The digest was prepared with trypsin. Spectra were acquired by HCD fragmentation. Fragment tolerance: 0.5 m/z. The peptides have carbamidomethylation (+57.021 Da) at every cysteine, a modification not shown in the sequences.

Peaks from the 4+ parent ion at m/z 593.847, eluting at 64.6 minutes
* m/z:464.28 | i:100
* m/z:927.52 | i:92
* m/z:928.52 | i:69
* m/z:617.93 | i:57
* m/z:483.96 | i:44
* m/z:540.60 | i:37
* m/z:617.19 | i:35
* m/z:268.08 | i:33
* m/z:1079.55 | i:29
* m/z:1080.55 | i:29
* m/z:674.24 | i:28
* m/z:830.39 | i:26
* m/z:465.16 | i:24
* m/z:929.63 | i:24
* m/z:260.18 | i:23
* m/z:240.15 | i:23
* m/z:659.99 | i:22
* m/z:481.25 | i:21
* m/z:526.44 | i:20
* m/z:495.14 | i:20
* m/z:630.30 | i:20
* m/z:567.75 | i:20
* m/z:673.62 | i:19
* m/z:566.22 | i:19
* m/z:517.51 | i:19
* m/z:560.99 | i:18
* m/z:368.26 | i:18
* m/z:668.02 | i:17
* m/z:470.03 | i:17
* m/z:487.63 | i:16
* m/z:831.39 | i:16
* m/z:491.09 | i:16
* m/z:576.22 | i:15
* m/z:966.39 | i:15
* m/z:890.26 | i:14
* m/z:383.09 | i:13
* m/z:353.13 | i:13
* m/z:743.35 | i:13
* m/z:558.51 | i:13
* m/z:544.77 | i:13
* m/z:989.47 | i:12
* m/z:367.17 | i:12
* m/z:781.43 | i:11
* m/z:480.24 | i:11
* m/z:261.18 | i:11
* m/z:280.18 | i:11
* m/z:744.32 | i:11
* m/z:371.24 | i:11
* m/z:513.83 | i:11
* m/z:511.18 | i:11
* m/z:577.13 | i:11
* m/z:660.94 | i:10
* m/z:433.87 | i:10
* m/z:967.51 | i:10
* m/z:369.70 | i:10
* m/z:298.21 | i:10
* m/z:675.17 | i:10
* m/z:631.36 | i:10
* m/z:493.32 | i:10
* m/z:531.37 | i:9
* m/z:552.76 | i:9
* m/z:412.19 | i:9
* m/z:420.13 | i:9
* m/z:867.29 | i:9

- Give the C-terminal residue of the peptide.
  Lysine (K)

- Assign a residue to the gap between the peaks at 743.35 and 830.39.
  Difference 87.04, in line with serine (S) (residue mass 87.03).

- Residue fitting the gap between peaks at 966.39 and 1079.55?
  A residue mass of 113.08, that of leucine or isoleucine (L/I), matches the observed gap of 113.16.

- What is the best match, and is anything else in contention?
  HKPDFIEVLPGIVPSLIQEIK, 0.99

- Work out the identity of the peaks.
  y(2) 260.18, y(5) 630.30, y(6) 743.35, y(7) 830.39, y(8) 927.52, y(8)²⁺ 464.28, y(9)²⁺ 513.83, b(6)²⁺ 369.70, b(8) 966.39, b(8)²⁺ 483.96, b(9) 1079.55, b(9)²⁺ 540.60, b(11)²⁺ 617.19, y(3)-H2O 371.24, y(5) 13C 631.36, y(7) 13C 831.39, b(8) 13C 967.51

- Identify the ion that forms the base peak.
  m/z 464.28 is assigned as y(8)²⁺, that is, the last 8 residues (PSLIQEIK), charge 2+.